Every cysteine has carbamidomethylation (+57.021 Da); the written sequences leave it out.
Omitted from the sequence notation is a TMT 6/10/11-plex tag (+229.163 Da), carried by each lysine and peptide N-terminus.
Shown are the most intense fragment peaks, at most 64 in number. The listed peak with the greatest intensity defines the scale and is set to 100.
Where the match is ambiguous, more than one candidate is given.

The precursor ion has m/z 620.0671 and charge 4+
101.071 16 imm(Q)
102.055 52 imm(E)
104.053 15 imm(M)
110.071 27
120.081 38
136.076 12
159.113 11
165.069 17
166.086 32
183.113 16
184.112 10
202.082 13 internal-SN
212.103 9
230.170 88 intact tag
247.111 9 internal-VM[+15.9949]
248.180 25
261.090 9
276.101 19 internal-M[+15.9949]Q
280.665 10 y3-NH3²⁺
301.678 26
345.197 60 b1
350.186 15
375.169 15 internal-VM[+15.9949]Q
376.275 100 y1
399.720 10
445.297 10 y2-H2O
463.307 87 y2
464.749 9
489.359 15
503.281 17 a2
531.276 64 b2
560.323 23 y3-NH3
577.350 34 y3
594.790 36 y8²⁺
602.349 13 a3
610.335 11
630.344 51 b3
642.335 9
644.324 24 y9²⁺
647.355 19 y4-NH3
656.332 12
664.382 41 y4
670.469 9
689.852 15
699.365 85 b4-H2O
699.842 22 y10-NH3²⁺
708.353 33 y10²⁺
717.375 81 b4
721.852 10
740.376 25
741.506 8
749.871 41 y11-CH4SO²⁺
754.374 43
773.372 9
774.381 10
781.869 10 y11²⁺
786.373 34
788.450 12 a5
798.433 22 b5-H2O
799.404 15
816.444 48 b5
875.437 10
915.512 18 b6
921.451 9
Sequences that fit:
1. DWVSVVM[+15.9949]QVMELESNSK and a sodium ion in place of a proton (+21.982 Da), position not fixed by the fragments | 85%
From protein: Angiopoietin-related protein 7 (ANGPTL7, O43827)
Protein positions: 73-89
Protein's organism: Homo sapiens

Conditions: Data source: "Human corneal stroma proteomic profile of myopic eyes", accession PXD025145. Origin (species): Homo sapiens. Sample details: run type: fraction series; material: corneal stroma tissue (surgical lenticule); clinical group: myopia; tmt channels: low myopia (3 pools) and high myopia (3 pools); fraction: fraction 14. Proteins were subjected to digestion with trypsin. The fragmentation method was HCD, and the measurements were made on Q Exactive.